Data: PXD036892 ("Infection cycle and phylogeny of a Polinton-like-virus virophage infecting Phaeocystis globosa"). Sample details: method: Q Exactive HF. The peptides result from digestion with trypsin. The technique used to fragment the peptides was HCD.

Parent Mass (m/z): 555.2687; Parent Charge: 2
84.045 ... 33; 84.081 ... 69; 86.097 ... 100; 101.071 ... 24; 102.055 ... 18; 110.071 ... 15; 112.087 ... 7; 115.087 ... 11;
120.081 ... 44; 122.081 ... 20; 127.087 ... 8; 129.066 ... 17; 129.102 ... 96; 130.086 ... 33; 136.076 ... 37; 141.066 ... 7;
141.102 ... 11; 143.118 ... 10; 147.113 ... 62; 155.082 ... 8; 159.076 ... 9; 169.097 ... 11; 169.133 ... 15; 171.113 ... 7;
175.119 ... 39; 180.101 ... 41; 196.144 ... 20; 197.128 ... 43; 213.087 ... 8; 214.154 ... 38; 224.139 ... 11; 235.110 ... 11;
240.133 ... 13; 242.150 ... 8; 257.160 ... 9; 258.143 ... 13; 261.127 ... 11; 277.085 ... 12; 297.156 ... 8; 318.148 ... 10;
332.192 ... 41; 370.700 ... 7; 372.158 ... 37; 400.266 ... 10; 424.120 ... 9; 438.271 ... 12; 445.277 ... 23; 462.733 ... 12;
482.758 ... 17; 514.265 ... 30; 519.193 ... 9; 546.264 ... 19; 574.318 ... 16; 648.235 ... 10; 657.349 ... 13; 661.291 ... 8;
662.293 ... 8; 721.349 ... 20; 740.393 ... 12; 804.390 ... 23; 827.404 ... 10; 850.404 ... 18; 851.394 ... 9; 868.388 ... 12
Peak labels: 147.113 [y1 +K], 332.192 [y3 +GQ], 445.277 [y4 +I], 574.318 [y5 +E], 721.349 [y6 +M(+15.99)], 868.388 [y7 +M(+15.99)], 242.150 [b2 +QI], 129.102 [y1-H2O], 130.086 [y1-NH3], 257.160 [y2-H2O], 258.143 [y2-NH3], 804.390 [y7-CH4SO], 224.139 [b2-H2O], 372.158 [b3-NH3], 519.193 [b4-NH3], 648.235 [b5-NH3], 101.071 [a1], 214.154 [a2], 546.264 [prec-H2O 2+], 424.120 [internal-M(+15.99)M(+15.99)E], 84.045 [immonium E-H2O], 84.081 [immonium K-NH3], 86.097 [immonium L/I], 102.055 [immonium E]
Candidates: {"QIM(+15.99)M(+15.99)EIGQK": 0.35, "QLM(+15.99)M(+15.99)ELGQK": 0.30, "QIM(+15.99)M(+15.99)ELGQK": 0.30}